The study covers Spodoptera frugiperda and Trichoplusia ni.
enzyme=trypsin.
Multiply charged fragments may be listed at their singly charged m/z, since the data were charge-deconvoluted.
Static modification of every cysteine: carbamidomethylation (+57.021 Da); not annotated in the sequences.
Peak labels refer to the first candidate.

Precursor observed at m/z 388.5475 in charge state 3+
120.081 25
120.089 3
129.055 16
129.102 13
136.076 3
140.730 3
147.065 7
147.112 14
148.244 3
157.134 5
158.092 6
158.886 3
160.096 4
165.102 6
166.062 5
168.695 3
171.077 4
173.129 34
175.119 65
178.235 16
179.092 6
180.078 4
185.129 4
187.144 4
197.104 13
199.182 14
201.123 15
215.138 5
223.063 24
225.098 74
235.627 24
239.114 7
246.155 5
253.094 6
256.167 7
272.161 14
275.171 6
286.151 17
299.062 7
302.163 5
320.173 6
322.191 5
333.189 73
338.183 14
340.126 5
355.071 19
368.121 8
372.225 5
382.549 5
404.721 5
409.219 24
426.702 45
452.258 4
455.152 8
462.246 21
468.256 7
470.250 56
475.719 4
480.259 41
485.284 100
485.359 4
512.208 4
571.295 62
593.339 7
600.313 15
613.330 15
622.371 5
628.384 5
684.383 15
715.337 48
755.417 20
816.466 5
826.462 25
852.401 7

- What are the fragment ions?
  - 157.134: int(LA-CO)
- 158.092: y1-NH3+
- 173.129: int(SL-CO)
- 175.119: y1+
- 185.129: int(LA)
- 187.144: int(LT-CO)
- 197.104: a2+
- 201.123: int(SL)
- 215.138: int(LT)
- 225.098: b2+
- 235.627: y4++
- 239.114: int(TH)
- 246.155: y2+
- 256.167: int(LAA)
- 272.161: int(SLA)
- 286.151: y5++
- 320.173: b3-H2O+
- 333.189: y3+
- 338.183: b3+
- 382.549: precursor-H2O+++
- 404.721: y8-H2O++
- 409.219: b4+
- 462.246: b5-H2O+
- 470.250: y4+
- 480.259: b5+
- 571.295: y5+
- 593.339: b6+
- 684.383: y6+
- 755.417: y7+
- 826.462: y8+

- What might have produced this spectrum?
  {"HSLAALTHSAR": 0.99}